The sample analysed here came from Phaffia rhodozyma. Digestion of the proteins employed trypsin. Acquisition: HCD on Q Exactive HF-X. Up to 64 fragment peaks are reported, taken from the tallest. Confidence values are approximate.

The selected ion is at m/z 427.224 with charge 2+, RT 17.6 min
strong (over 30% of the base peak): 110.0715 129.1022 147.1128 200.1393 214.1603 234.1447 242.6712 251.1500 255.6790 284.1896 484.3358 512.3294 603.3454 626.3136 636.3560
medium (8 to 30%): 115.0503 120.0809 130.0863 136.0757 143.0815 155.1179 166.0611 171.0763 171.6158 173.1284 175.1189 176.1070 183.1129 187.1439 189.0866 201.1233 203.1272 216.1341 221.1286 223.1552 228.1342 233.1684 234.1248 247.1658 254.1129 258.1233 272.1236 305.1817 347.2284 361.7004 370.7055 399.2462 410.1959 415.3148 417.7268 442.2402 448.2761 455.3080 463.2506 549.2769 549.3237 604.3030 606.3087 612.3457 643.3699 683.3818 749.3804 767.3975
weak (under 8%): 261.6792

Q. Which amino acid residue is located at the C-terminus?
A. The residue is lysine (K).

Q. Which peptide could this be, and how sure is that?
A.
1) NLYGTSAK	99%

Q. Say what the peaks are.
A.
129.1022: y1-H2O
130.0863: y1-NH3
136.0757: imm. Y
147.1128: y1
200.1393: a2
201.1233: y2-NH3
228.1342: b2
305.1817: y3
463.2506: y5
626.3136: y6

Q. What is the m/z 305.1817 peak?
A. m/z 305.1817 is due to y3, that is, the last 3 residues (SAK), charge 1+.

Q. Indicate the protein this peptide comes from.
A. Guanylate kinase (A0A0F7SMX5), residues 90 to 97.

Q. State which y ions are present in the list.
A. y1, y3, y5 and y6.

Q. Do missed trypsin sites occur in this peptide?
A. None.